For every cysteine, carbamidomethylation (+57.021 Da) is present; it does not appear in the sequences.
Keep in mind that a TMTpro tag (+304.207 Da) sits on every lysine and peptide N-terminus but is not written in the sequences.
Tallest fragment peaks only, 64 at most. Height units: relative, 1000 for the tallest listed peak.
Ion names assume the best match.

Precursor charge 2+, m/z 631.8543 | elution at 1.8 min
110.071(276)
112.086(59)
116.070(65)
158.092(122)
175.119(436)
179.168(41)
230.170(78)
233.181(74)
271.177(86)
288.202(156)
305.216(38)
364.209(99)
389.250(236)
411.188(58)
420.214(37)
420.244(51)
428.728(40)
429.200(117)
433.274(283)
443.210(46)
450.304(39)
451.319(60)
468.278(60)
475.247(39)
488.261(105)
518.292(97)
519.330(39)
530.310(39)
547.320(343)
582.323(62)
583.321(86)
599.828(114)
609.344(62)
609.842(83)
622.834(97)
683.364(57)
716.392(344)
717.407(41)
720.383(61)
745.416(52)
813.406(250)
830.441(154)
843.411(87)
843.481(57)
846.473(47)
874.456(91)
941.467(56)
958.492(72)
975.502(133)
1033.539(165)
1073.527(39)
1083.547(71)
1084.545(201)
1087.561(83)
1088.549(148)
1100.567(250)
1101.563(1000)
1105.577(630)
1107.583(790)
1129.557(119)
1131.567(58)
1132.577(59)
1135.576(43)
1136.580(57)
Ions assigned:
* 175.119 = y1 +R
* 288.202 = y2 +L
* 389.250 = y3 +T
* 518.292 = y4 +E
* 716.392 = y6 +PT
* 830.441 = y7 +N
* 433.274 = b1 +Q
* 547.320 = b2 +N
* 745.416 = b4 +PT
* 874.456 = b5 +E
* 975.502 = b6 +T
* 158.092 = y1-NH3
* 271.177 = y2-NH3
* 813.406 = y7-NH3
* 429.200 = int PTET
* 112.086 = imm(R-NH3)
* 305.216 = cleaved tag
Sequence: QNPTETLR
Estimated confidence: near certain
Modified residues: only the fixed ones
Formula: C47[13C]7H92N14[15N]2O18
Theoretical neutral mass: 1261.6951 Da
Error: -0.8 ppm
Bonds covered: 6 of 7
Order not fixed by the main ion series: P3-T4

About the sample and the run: The biological material was derived from Homo sapiens. Conditions of this sample: run type: fraction series; material: spinal cord tissue; extract: high-pH reversed-phase peptide fraction; fraction: 54. Protein digestion was performed with trypsin. Note that the data were acquired on Orbitrap Astral with HCD fragmentation.